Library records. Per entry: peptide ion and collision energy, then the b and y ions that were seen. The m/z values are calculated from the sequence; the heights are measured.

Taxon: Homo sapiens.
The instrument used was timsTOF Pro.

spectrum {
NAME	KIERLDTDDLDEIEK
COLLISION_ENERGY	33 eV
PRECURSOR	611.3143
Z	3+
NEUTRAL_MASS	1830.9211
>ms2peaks
486.261 [100] <b8++>
518.282 [56] <y4>
543.775 [84] <b9++>
600.317 [89] <b10++>
633.309 [44] <y5>
640.414 [82] <b5>
657.830 [87] <b11++>
722.352 [66] <b12++>
795.878 [63] <y13++>
852.420 [80] <y14++>
856.489 [9] <b7>
861.420 [80] <y7>
976.447 [49] <y8>
}

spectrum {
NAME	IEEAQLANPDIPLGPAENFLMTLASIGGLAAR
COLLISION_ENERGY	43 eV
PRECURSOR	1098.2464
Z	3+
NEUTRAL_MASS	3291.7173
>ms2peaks
487.299 [72] <y5>
544.320 [48] <y6>
571.272 [66] <b5>
657.404 [48] <y7>
684.356 [93] <b6>
744.436 [23] <y8>
755.393 [39] <b7>
815.473 [55] <y9>
869.436 [100] <b8>
928.557 [45] <y10>
945.001 [96] <y19++>
1029.605 [61] <y11>
1050.070 [46] <y21++>
1081.516 [20] <b10>
1160.646 [38] <y12>
1194.600 [44] <b11>
1212.651 [56] <y24++>
1269.673 [72] <y25++>
1273.730 [16] <y13>
1305.191 [81] <y26++>
}

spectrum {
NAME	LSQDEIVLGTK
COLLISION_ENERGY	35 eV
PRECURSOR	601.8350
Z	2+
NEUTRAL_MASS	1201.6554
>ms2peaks
305.182 [100] <y3>
418.266 [42] <y4>
517.334 [53] <y5>
573.251 [27] <b5>
630.419 [48] <y6>
686.336 [25] <b6>
759.461 [58] <y7>
785.404 [28] <b7>
874.488 [42] <y8>
1002.547 [42] <y9>
1089.579 [39] <y10>
}

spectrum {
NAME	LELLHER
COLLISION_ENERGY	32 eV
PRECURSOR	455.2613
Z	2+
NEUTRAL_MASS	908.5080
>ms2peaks
243.134 [78] <b2>
304.162 [61] <y2>
441.220 [61] <y3>
554.305 [100] <y4>
667.389 [54] <y5>
}

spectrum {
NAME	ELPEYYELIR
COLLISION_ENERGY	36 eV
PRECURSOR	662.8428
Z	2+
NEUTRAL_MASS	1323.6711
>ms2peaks
401.287 [32] <y3>
530.330 [32] <y4>
693.393 [57] <y5>
795.356 [39] <b6>
856.456 [100] <y6>
985.499 [45] <y7>
1082.552 [50] <y8>
}

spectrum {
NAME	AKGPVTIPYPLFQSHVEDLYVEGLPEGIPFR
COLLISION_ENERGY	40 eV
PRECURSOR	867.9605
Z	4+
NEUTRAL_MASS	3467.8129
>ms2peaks
322.187 [22] <y2>
408.224 [78] <y7++>
419.240 [39] <y3>
453.282 [18] <b5>
464.269 [7] <b9++>
464.766 [22] <y8++>
512.795 [17] <b10++>
532.324 [19] <y4>
589.346 [19] <y5>
607.332 [19] <y11++>
667.414 [18] <b7>
718.388 [42] <y6>
815.441 [100] <y7>
818.946 [23] <b15++>
868.480 [40] <b16++>
927.530 [15] <b9>
928.525 [24] <y8>
933.001 [31] <b17++>
985.505 [21] <y17++>
985.547 [12] <y9>
990.515 [28] <b18++>
1047.057 [22] <b19++>
1114.589 [21] <y10>
1128.589 [54] <b20++>
1178.123 [28] <b21++>
1213.658 [8] <y11>
1242.644 [13] <b22++>
1271.155 [24] <b23++>
1271.652 [19] <y22++>
1327.697 [6] <b24++>
}

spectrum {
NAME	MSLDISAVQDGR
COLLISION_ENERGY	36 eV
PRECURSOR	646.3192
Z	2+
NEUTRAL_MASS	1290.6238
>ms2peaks
219.080 [100] <b2>
447.191 [68] <b4>
475.226 [75] <y4>
560.275 [52] <b5>
574.294 [77] <y5>
645.331 [41] <y6>
647.307 [73] <b6>
732.363 [87] <y7>
845.448 [78] <y8>
960.474 [45] <y9>
1073.559 [16] <y10>
1160.591 [48] <y11>
}

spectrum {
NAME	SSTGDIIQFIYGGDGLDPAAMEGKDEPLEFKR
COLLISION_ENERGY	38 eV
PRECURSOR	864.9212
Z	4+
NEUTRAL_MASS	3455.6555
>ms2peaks
395.235 [22] <y6++>
450.282 [82] <y3>
561.251 [42] <b6>
579.325 [37] <y4>
674.336 [46] <b7>
674.349 [73] <y11++>
775.388 [100] <y13++>
802.394 [71] <b8>
859.433 [96] <y15++>
916.946 [64] <y16++>
949.463 [23] <b9>
1001.999 [52] <y18++>
1033.531 [47] <y8>
1059.512 [51] <y19++>
1062.547 [33] <b10>
1116.534 [87] <y21++>
1198.065 [47] <y22++>
1218.648 [67] <y10>
1254.607 [57] <y23++>
1511.701 [9] <b15>
}

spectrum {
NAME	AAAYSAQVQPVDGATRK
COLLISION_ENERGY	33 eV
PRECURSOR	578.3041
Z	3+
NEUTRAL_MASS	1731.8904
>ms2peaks
266.664 [100] <y5++>
404.262 [35] <y3>
532.320 [48] <y5>
535.251 [79] <b6>
535.801 [38] <y10++>
647.347 [74] <y6>
663.310 [59] <b7>
746.416 [28] <y7>
843.468 [36] <y8>
}

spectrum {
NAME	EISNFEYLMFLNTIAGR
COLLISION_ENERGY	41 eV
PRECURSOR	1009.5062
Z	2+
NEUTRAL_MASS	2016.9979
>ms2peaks
243.134 [40] <b2>
303.178 [85] <y3>
416.262 [86] <y4>
517.309 [61] <y5>
591.277 [26] <b5>
631.352 [100] <y6>
720.320 [35] <b6>
744.436 [21] <y7>
883.383 [54] <b7>
891.505 [42] <y8>
996.467 [44] <b8>
1022.545 [43] <y9>
1135.629 [54] <y10>
1274.576 [37] <b10>
1298.693 [34] <y11>
}

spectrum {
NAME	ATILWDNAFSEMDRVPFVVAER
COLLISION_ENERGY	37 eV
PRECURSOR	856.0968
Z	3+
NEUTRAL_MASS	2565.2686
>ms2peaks
287.171 [44] <y5++>
399.260 [100] <b4>
474.267 [42] <y4>
536.817 [65] <y9++>
767.888 [64] <y13++>
817.457 [34] <y7>
841.422 [43] <y14++>
885.446 [46] <b8>
933.962 [72] <y16++>
991.475 [41] <y17++>
1084.515 [42] <y18++>
1141.057 [28] <y19++>
1197.599 [53] <y20++>
}